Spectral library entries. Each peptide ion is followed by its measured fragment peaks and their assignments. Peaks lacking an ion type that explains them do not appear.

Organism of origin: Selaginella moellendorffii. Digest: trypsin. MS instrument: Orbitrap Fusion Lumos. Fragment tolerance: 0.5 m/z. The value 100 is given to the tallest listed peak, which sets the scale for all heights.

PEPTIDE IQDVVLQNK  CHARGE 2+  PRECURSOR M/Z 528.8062
225.20 3 b2-NH3+
242.22 12 b2+
261.31 3 y2+
357.30 9 b3+
372.28 4 y3-NH3+
389.35 7 y3+
456.41 11 b4+
457.45 3 b4+ iso1
472.54 14 y8++
502.43 20 y4+
503.40 8 y4+ iso1
520.12 46 precursor-H2O++
555.49 10 b5+
556.42 5 b5+ iso1
601.53 21 y5+
602.53 7 y5+ iso1
668.54 10 b6+
669.70 4 b6+ iso1
683.56 3 y6-NH3+
700.57 12 y6+
796.64 7 b7+
797.68 3 b7+ iso1
815.64 100 y7+
816.64 34 y7+ iso1
Assignment confidence: very high